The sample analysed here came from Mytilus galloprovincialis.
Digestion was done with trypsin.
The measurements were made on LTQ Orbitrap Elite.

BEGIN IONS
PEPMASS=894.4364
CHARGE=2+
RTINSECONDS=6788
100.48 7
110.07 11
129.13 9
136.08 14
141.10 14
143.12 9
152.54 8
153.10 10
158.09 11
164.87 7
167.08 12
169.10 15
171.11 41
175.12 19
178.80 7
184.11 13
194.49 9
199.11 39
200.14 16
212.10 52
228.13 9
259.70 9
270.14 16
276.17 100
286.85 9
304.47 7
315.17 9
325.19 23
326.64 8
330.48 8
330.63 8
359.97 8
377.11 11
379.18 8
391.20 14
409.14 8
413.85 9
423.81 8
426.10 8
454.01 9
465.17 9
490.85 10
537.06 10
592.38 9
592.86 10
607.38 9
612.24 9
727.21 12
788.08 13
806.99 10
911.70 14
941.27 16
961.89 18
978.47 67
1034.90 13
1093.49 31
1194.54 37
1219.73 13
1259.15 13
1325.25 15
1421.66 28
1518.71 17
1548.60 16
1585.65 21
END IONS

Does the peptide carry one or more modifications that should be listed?
Yes, as follows: carbamidomethylation on C9.

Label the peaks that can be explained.
175.12: y(1) +R | 276.17: y(2) +T | 391.20: y(3) +D | 978.47: y(8) | 1093.49: y(9) +D | 1194.54: y(10) +T | 1421.66: y(12) +NL | 1518.71: y(13) +P | 199.11: b(2) +TP | 270.14: b(3) +A | 158.09: y(1)-NH3 | 171.11: a(2) | 141.10: internal-PA-CO | 169.10: internal-PA | 184.11: internal-PN-CO | 200.14: internal-NL-CO | 212.10: internal-PN | 228.13: internal-NL | 315.17: internal-ISN | 325.19: internal-PNL | 377.11: internal-TDC[+57.0215]

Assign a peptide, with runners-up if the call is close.
1) TPAPNLTDC[+57.0215]ISNIDTR - confident

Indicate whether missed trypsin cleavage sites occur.
It has none.

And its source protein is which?
Charged multivesicular body protein 5 (MGAL_10B038051, A0A8B6D9F4), residues 12 to 27.

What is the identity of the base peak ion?
m/z 276.17, ion y(2), the last 2 residues (TR), charge 1+.